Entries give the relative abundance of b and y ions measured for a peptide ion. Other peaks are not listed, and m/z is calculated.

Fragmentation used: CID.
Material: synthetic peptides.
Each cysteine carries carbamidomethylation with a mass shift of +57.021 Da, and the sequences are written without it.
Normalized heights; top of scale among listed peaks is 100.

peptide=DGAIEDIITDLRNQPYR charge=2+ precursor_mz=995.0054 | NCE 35
435.235 3.0 <y3+>
486.219 1.0 <b5+>
563.294 1.0 <y4+>
581.802 1.0 <y9++>
601.246 4.0 <b6+>
638.344 2.0 <y10++>
677.337 4.0 <y5+>
694.886 40.0 <y11++>
714.330 6.0 <b7+>
752.399 11.0 <y12++>
816.921 3.0 <y13++>
827.415 5.0 <b8+>
873.463 3.0 <y14++>
907.950 2.0 <b16++>
908.981 2.0 <y15++>
928.462 7.0 <b9+>
937.492 100.0 <y16++>
946.522 43.0 <y7+>
1043.489 4.0 <b10+>
1061.549 1.0 <y8+>
1162.596 1.0 <y9+>
1312.674 2.0 <b12+>
1426.717 1.0 <b13+>
1554.776 2.0 <b14+>
1814.892 2.0 <b16+>

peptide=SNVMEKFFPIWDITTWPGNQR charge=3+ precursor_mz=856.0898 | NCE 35
379.191 2.0 <y6++>
474.242 3.0 <y4+>
480.238 1.0 <y8++>
536.780 1.0 <y9++>
561.234 1.0 <b5+>
571.295 100.0 <y5+>
597.305 1.0 <b10++>
687.333 3.0 <y11++>
689.329 4.0 <b6+>
690.344 3.0 <b11++>
747.858 11.0 <b12++>
757.374 32.0 <y6+>
792.402 7.0 <y13++>
804.400 12.0 <b13++>
836.397 3.0 <b7+>
905.448 17.0 <b15++>
959.469 14.0 <y8+>
983.466 7.0 <b8+>
998.487 62.0 <b16++>
1047.014 2.0 <b17++>
1068.039 1.0 <y17++>
1072.553 2.0 <y9+>
1075.524 2.0 <b18++>
1132.546 4.0 <b19++>
1133.559 3.0 <y18++>
1183.094 2.0 <y19++>
1187.580 3.0 <y10+>
1193.602 3.0 <b10+>
1196.575 3.0 <b20++>
1379.682 1.0 <b11+>

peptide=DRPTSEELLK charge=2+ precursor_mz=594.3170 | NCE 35
260.197 3.0 <y2+>
272.135 3.0 <b2+>
373.281 4.0 <y3+>
408.180 2.0 <b7++>
458.753 2.0 <y8++>
464.722 4.0 <b8++>
502.324 4.0 <y4+>
521.264 2.0 <b9++>
536.803 100.0 <y9++>
686.310 6.0 <b6+>
815.353 12.0 <b7+>
916.499 11.0 <y8+>
928.437 19.0 <b8+>
1041.521 20.0 <b9+>

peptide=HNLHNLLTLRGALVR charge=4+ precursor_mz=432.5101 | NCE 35
175.119 3.0 <y1+>
183.100 3.0 <b3++>
252.109 20.0 <b2+>
308.651 54.0 <b5++>
365.193 33.0 <b3+>
387.271 1.0 <y3+>
392.761 8.0 <y7++>
404.904 3.0 <b10+++>
409.263 1.0 <y11+++>
421.735 5.0 <b7++>
423.911 10.0 <b11+++>
443.285 59.0 <y8++>
454.949 8.0 <y12+++>
485.284 1.0 <b13+++>
492.644 3.0 <y13+++>
499.827 100.0 <y9++>
502.252 11.0 <b4+>
515.330 3.0 <y5+>
530.658 18.0 <y14+++>
556.369 24.0 <y10++>
613.391 28.0 <y11++>
616.295 3.0 <b5+>
681.920 3.0 <y12++>

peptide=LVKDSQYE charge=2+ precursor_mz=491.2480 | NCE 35
148.060 8.0 <y1+>
213.160 20.0 <b2+>
311.124 28.0 <y2+>
336.190 1.0 <b6++>
341.255 3.0 <b3+>
417.721 24.0 <b7++>
434.706 3.0 <y7++>
439.182 5.0 <y3+>
456.282 6.0 <b4+>
526.214 4.0 <y4+>
543.314 3.0 <b5+>
641.241 10.0 <y5+>
671.372 33.0 <b6+>
769.336 100.0 <y6+>
834.436 49.0 <b7+>
868.405 5.0 <y7+>

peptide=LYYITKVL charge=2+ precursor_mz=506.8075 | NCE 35
230.660 2.0 <y4++>
231.170 11.0 <y2+>
277.155 38.0 <b2+>
359.265 7.0 <y3+>
368.734 6.0 <y6++>
391.726 6.0 <b6++>
440.218 17.0 <b3+>
441.260 15.0 <b7++>
450.265 3.0 <y7++>
460.313 18.0 <y4+>
553.302 8.0 <b4+>
573.397 23.0 <y5+>
654.350 7.0 <b5+>
736.460 100.0 <y6+>
782.445 18.0 <b6+>
881.513 41.0 <b7+>
899.524 2.0 <y7+>

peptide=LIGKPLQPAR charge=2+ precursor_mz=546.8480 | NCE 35
175.119 1.0 <y1+>
227.175 3.0 <b2+>
246.156 1.0 <y2+>
284.197 2.0 <b3+>
341.206 5.0 <y6++>
343.209 7.0 <y3+>
405.253 4.0 <y7++>
412.292 6.0 <b4+>
424.274 1.0 <b8++>
433.764 27.0 <y8++>
459.792 2.0 <b9++>
471.267 4.0 <y4+>
490.306 12.0 <y9++>
509.345 4.0 <b5+>
584.352 3.0 <y5+>
622.429 1.0 <b6+>
681.404 100.0 <y6+>
750.487 5.0 <b7+>
809.499 1.0 <y7+>
866.521 20.0 <y8+>
918.577 2.0 <b9+>

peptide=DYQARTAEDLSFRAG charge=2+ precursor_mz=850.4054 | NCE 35
450.246 2.0 <y4+>
537.278 3.0 <y5+>
611.812 1.0 <y11++>
634.294 3.0 <b5+>
647.331 2.0 <y12++>
650.362 51.0 <y6+>
711.360 3.0 <y13++>
735.342 6.0 <b6+>
765.389 9.0 <y7+>
777.371 7.0 <b13++>
792.892 100.0 <y14++>
806.379 3.0 <b7+>
812.889 4.0 <b14++>
894.432 2.0 <y8+>
935.422 17.0 <b8+>
965.469 4.0 <y9+>
1050.449 45.0 <b9+>
1066.516 8.0 <y10+>
1163.533 3.0 <b10+>
1250.565 2.0 <b11+>
1397.633 1.0 <b12+>

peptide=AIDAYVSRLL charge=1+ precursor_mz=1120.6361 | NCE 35
488.319 1.0 <y4+>
534.256 2.0 <b5+>
633.324 2.0 <b6+>
750.451 2.0 <y6+>
821.488 100.0 <y7+>
876.457 14.0 <b8+>
936.515 2.0 <y8+>
989.541 6.0 <b9+>

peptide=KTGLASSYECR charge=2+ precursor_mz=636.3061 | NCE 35
230.150 4.0 <b2+>
335.150 25.0 <y2+>
400.255 7.0 <b4+>
401.163 1.0 <y6++>
464.192 5.0 <y3+>
471.293 9.0 <b5+>
493.224 1.0 <y8++>
558.325 4.0 <b6+>
572.259 5.0 <y10++>
627.255 100.0 <y4+>
714.288 14.0 <y5+>
801.320 49.0 <y6+>
808.420 3.0 <b8+>
872.357 47.0 <y7+>
937.463 24.0 <b9+>
985.441 8.0 <y8+>
1042.462 40.0 <y9+>
1097.493 4.0 <b10+>
1143.510 48.0 <y10+>

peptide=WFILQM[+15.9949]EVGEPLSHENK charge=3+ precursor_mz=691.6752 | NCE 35
261.156 4.0 <y2+>
334.155 16.0 <b2+>
390.198 3.0 <y3+>
412.717 10.0 <y7++>
447.239 10.0 <b3+>
477.238 2.0 <y8++>
505.749 6.0 <y9++>
527.257 4.0 <y4+>
555.283 2.0 <y10++>
560.323 5.0 <b4+>
614.289 2.0 <y5+>
619.804 3.0 <y11++>
757.351 17.0 <y13++>
813.893 48.0 <y14++>
824.426 13.0 <y7+>
870.435 100.0 <y15++>
906.935 4.0 <b15++>
943.969 22.0 <y16++>
953.469 2.0 <y8+>
964.460 5.0 <b7+>
1010.490 8.0 <y9+>
1063.528 2.0 <b8+>
1109.559 2.0 <y10+>
1120.550 2.0 <b9+>
1249.592 1.0 <b10+>

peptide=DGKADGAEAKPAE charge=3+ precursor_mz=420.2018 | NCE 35
148.060 10.0 <y1+>
173.056 2.0 <b2+>
219.098 1.0 <y2+>
222.626 3.0 <y4++>
244.111 3.0 <b5++>
258.145 5.0 <y5++>
272.622 4.0 <b6++>
301.151 3.0 <b3+>
308.140 44.0 <b7++>
316.150 9.0 <y3+>
322.666 17.0 <y6++>
358.185 17.0 <y7++>
372.662 100.0 <b8++>
386.695 5.0 <y8++>
408.180 76.0 <b9++>
444.245 27.0 <y4+>
472.228 6.0 <b10++>
479.727 14.0 <y10++>
487.215 18.0 <b5+>
515.282 90.0 <y5+>
520.754 2.0 <b11++>
543.775 5.0 <y11++>
544.236 23.0 <b6+>
556.273 69.0 <b12++>
572.286 6.0 <y12++>
615.273 38.0 <b7+>
644.325 34.0 <y6+>
744.316 6.0 <b8+>
772.384 1.0 <y8+>
815.353 3.0 <b9+>

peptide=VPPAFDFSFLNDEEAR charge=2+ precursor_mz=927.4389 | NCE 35
365.218 2.0 <b4+>
375.199 2.0 <y3+>
504.241 6.0 <y4+>
512.287 5.0 <b5+>
619.268 4.0 <y5+>
627.314 6.0 <b6+>
733.311 10.0 <y6+>
774.382 5.0 <b7+>
780.852 2.0 <y13++>
829.378 22.0 <y14++>
846.395 8.0 <y7+>
861.414 5.0 <b8+>
877.905 100.0 <y15++>
993.464 9.0 <y8+>
1008.483 4.0 <b9+>
1080.496 12.0 <y9+>
1121.567 6.0 <b10+>
1227.564 13.0 <y10+>
1235.609 2.0 <b11+>
1342.591 10.0 <y11+>
1350.636 4.0 <b12+>
1479.679 1.0 <b13+>
1489.659 6.0 <y12+>
1560.697 1.0 <y13+>
1608.722 2.0 <b14+>
1657.749 24.0 <y14+>